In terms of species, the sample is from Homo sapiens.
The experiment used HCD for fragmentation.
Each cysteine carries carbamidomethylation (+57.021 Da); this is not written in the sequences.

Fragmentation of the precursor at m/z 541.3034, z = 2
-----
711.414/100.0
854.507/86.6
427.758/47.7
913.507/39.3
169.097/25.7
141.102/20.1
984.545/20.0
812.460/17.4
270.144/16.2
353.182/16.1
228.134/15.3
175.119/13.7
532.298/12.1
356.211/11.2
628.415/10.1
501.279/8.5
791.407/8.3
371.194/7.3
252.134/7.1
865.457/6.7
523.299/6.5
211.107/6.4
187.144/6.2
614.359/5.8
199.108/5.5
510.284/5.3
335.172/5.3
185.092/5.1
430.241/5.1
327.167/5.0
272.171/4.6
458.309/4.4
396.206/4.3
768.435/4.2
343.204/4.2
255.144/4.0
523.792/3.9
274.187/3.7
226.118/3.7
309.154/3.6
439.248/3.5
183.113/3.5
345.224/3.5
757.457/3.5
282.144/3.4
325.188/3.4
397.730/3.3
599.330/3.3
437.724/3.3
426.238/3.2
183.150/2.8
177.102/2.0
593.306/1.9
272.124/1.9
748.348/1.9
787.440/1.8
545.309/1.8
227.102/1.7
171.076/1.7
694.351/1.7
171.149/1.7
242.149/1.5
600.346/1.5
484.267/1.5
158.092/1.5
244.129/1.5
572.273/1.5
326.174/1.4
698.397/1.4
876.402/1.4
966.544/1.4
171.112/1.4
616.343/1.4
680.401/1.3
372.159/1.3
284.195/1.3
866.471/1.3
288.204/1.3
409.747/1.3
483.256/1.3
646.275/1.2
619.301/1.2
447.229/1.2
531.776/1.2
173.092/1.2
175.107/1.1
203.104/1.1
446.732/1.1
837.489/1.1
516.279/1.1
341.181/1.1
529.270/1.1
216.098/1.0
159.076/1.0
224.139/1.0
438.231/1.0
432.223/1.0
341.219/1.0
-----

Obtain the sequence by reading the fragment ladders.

The precursor appears at m/z 541.3034 with charge 2+; its neutral mass is 1080.592 Da.

y ions in order from the C-terminus, measured from water plus a proton (19.018):
y1 175.119: +156.101 = R
y2 272.171: +97.052 = P
y3 343.204: +71.033 = A
y4 430.241: +87.037 = S
y5 501.279: +71.038 = A
y6 614.359: +113.080 = L/I
y7 711.414: +97.055 = P
y8 812.460: +101.046 = T
y9 913.507: +101.047 = T
y10 984.545: +71.038 = A
Going from the last y ion to the whole peptide (MH+): 97.05 = P

b-ion ladder, read starting at the N-terminus, from a single proton (1.007):
b2 169.097: +168.090 = a gap that could be A + P
b3 270.144: +101.047 = T
b4 371.194: +101.050 = T

The peptide matched here is PATTPLASAPR; its mass is calculated as 1080.593 Da. Caveat: nothing in these steps tells L from I.

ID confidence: 99%
Peak annotations: 141.10 a2 | 158.09 y1-NH3 | 159.08 int(AS) | 169.10 b2 | 171.11 int(TP-CO) | 173.09 int(AT) | 175.11 int(TT-CO) | 175.12 y1 | 185.09 int(TT-H2O) | 199.11 int(TP) | 203.10 int(TT) | 242.15 a3 | 252.13 b3-H2O | 255.14 y2-NH3 | 270.14 b3 | 272.17 y2 | 327.17 int(ASAP) | 343.20 y3 | 353.18 b4-H2O | 356.21 y7++ | 371.19 b4 | 397.73 y8-H2O++ | 430.24 y4 | 484.27 y10-NH3++ | 501.28 y5 | 532.30 precursor-H2O++ | 614.36 y6 | 711.41 y7 | 812.46 y8 | 913.51 y9 | 966.54 y10-H2O | 984.55 y10